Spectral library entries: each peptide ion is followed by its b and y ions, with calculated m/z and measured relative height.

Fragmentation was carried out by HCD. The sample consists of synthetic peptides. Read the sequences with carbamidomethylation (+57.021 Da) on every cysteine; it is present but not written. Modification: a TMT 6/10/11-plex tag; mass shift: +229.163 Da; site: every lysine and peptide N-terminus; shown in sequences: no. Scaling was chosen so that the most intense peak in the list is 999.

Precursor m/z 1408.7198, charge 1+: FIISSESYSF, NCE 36
377.2386, 999 (b1)
490.3227, 859 (b2)
603.4067, 390 (b3)
690.4388, 240 (b4)
777.4708, 130 (b5)
906.5134, 200 (b6)
993.5454, 150 (b7)

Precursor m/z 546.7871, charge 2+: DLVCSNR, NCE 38
175.1190, 919 (y1)
289.1619, 80 (y2)
345.1971, 859 (b1)
376.1939, 90 (y3)
458.2812, 629 (b2)
536.2245, 170 (y4)
557.3496, 999 (b3)
635.2930, 230 (y5)
717.3802, 390 (b4)
748.3770, 939 (y6)
804.4123, 240 (b5)
918.4553, 300 (b6)

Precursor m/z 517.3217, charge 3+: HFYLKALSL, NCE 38
110.0706, 64 (immonium H)
132.1019, 213 (y1)
184.1182, 43 (b1^2)
219.1339, 383 (y2)
257.6524, 191 (b2^2)
339.1841, 489 (b3^2)
367.2291, 935 (b1)
395.7261, 213 (b4^2)
514.2975, 893 (b2)
574.3550, 978 (b5^2)
609.8736, 999 (b6^2)
666.4156, 213 (b7^2)
677.3608, 553 (b3)
709.9316, 43 (b8^2)
760.5130, 128 (y5)
790.4449, 64 (b4)
873.5970, 64 (y6)

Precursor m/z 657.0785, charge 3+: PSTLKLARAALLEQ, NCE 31
147.0764, 837 (y1)
276.1190, 163 (y2)
389.2031, 93 (y3)
493.3260, 139 (b5^2)
515.3027, 46 (b3)
549.8680, 93 (b6^2)
585.3865, 93 (b7^2)
628.3867, 70 (b4)
663.4371, 93 (b8^2)
671.4244, 93 (y10^2)
727.9664, 70 (y11^2)
734.4742, 279 (b10^2)
791.0162, 604 (b11^2)
822.0063, 70 (y13^2)
847.5583, 767 (b12^2)
912.0796, 999 (b13^2)

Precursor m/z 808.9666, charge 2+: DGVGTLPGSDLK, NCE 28
345.1971, 999 (b1)
376.2757, 111 (y1)
489.3598, 444 (y2)
772.4402, 333 (b6)
845.4930, 444 (y6)
1128.5735, 222 (b10)
1272.7361, 555 (y11)

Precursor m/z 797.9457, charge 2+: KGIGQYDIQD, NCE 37
134.0448, 20 (y1)
262.1034, 50 (y2)
471.8105, 160 (b5^2)
553.3422, 60 (b6^2)
587.4281, 50 (b1)
610.8556, 999 (b7^2)
644.4496, 30 (b2)
667.3976, 40 (b8^2)
731.4269, 30 (b9^2)
757.5336, 20 (b3)
814.5551, 20 (b4)
942.6136, 30 (b5)
1220.7040, 80 (b7)

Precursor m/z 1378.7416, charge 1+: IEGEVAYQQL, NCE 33
260.1605, 30 (y2)
343.2543, 220 (b1)
388.2191, 10 (y3)
472.2969, 320 (b2)
529.3184, 120 (b3)
658.3609, 939 (b4)
757.4293, 799 (b5)
828.4664, 999 (b6)
991.5298, 460 (b7)
1119.5884, 330 (b8)
1247.6470, 180 (b9)

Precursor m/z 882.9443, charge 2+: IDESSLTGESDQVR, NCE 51
175.1190, 999 (y1)
274.1874, 140 (y2)
343.2543, 330 (b1)
402.2459, 420 (y3)
458.2812, 889 (b2)
517.2729, 30 (y4)
587.3238, 370 (b3)
604.3049, 50 (y5)
674.3558, 300 (b4)
761.3879, 310 (b5)
790.3690, 20 (y7)
874.4719, 40 (b6)

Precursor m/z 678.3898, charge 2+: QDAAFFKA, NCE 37
358.2288, 330 (b1)
447.3128, 330 (y2)
473.2557, 999 (b2)
544.2928, 480 (b3)
594.3813, 430 (y3)
615.3300, 659 (b4)
633.8660, 220 (b7^2)
741.4497, 460 (y4)
762.3984, 599 (b5)
812.4868, 340 (y5)
883.5239, 519 (y6)
909.4668, 340 (b6)
998.5508, 330 (y7)

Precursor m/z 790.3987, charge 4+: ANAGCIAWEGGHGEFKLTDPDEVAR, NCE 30
175.1190, 90 (y1)
246.1561, 20 (y2)
301.2073, 20 (b1)
345.2245, 40 (y3)
415.2502, 30 (b2)
474.2671, 220 (y4)
486.2874, 40 (b3)
543.3088, 110 (b4)
614.9897, 170 (y14^3)
633.9969, 70 (y15^3)
653.0041, 210 (y16^3)
686.3468, 999 (y6)
686.8853, 30 (y10^2)
696.0182, 110 (y17^3)
703.3395, 529 (b5)
715.3631, 50 (b16^3)
727.3458, 150 (b12^2)
753.0578, 60 (b17^3)
755.8566, 40 (b13^2)
758.0447, 220 (y18^3)
760.4196, 100 (y11^2)
781.7238, 100 (y19^3)
801.3737, 50 (y7)
816.4235, 290 (b6)
819.4185, 90 (y20^3)
820.3779, 60 (b14^2)
824.9408, 60 (y12^2)
825.0826, 729 (b19^3)
853.4515, 450 (y13^2)
887.4606, 819 (b7)
893.9120, 20 (b15^2)
895.7759, 90 (b21^3)
902.4214, 60 (y8)
921.9810, 150 (y14^2)
938.7901, 50 (b22^3)
950.4918, 130 (y15^2)
971.8129, 30 (b23^3)
979.0025, 739 (y16^2)
995.4919, 30 (b24^3)
1015.5055, 40 (y9)
1043.5238, 539 (y17^2)
1073.5399, 130 (b8)
1136.5635, 430 (y18^2)
1172.0820, 250 (y19^2)
1202.5825, 150 (b9)
1259.6040, 50 (b10)
1316.6255, 100 (b11)

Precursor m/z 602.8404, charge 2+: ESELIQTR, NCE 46
175.1190, 440 (y1)
276.1666, 100 (y2)
359.2128, 180 (b1)
404.2252, 70 (y3)
446.2448, 170 (b2)
517.3093, 50 (y4)
575.2874, 999 (b3)
630.3933, 110 (y5)
688.3715, 490 (b4)
759.4359, 20 (y6)
801.4556, 70 (b5)
846.4680, 80 (y7)
929.5141, 10 (b6)

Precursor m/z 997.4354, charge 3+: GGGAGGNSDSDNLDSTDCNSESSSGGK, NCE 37
287.1917, 70 (b1)
344.2131, 70 (b2)
376.2757, 240 (y1)
401.2346, 160 (b3)
433.2972, 330 (y2)
472.2717, 430 (b4)
490.3187, 819 (y3)
529.2932, 270 (b5)
577.3507, 709 (y4)
586.3146, 270 (b6)
664.3827, 679 (y5)
700.3575, 500 (b7)
751.4147, 999 (y6)
787.3896, 230 (b8)
880.4573, 310 (y7)
902.4166, 629 (b9)
967.4894, 320 (y8)
989.4485, 140 (b10)
1081.5323, 150 (y9)
1104.4755, 380 (b11)
1218.5184, 300 (b12)
1241.5630, 120 (y10)
1331.6025, 120 (b13)
1356.5898, 110 (y11)
1446.6294, 210 (b14)
1457.6376, 40 (y12)
1533.6615, 30 (b15)
1544.6696, 40 (y13)
1659.6965, 30 (y14)